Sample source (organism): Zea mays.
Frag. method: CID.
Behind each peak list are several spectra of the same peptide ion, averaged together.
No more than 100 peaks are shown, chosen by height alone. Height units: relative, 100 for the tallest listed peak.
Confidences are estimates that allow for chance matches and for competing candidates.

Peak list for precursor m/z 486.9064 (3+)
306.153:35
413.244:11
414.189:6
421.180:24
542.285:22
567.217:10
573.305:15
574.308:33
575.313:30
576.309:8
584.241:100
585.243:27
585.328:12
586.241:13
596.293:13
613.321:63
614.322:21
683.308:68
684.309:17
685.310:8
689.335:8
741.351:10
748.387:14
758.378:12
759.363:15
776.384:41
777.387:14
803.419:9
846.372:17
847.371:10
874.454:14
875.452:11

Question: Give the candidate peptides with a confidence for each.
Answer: KNAVEAYVYDMR
Match confidence: confident

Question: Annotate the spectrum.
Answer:
306.153 y2
413.244 b4
414.189 NAVE internal
421.180 y3
542.285 b5
567.217 y4-NH3
584.241 y4
585.243 y4 iso1
585.328 a6
586.241 y4 iso2
596.293 b6-NH3
613.321 b6
614.322 b6 iso1
683.308 y5
684.309 y5 iso1
685.310 y5 iso2
748.387 a7
758.378 b7-H2O
759.363 b7-NH3
776.384 b7
777.387 b7 iso1
846.372 y6
847.371 y6 iso1